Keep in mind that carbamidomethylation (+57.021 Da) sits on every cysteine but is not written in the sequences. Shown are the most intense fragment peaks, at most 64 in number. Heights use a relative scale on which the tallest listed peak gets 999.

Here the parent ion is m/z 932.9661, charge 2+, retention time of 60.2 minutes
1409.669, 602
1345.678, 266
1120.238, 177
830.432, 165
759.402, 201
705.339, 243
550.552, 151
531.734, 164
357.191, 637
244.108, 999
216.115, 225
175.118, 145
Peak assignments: [(759.402, "y(7)"), (830.432, "y(8)"), (1409.669, "y(13)"), (705.339, "y(13) 2+"), (244.108, "b(2)"), (357.191, "b(3)"), (1345.678, "y(13)-CH4SO"), (216.115, "a(2)")]
Peptide: GWIVPAYTM(+15.99)APNSNSLK - fairly confident, 90%
Mods: oxidation on M9; Chemical formula: C84H129N21O25S; Theoretical neutral mass: 1863.9189 Da; Backbone bonds with an ion: 5 of 16; From protein: Glutamate decarboxylase (ASPBRDRAFT_121266, A0A1L9UNV4); Protein positions: 420-436; Neutral mass: 1863.918 Da; Residues the ladder does not order: G1-W2, P5-M9, P11-K17

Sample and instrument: Organism of origin: Aspergillus brasiliensis CBS 101740. Sample conditions: strain: CBS 101740; material: conidia; treatment: untreated control; dose: 0 J/cm2. Digest: trypsin. The measurements were made on Q Exactive HF.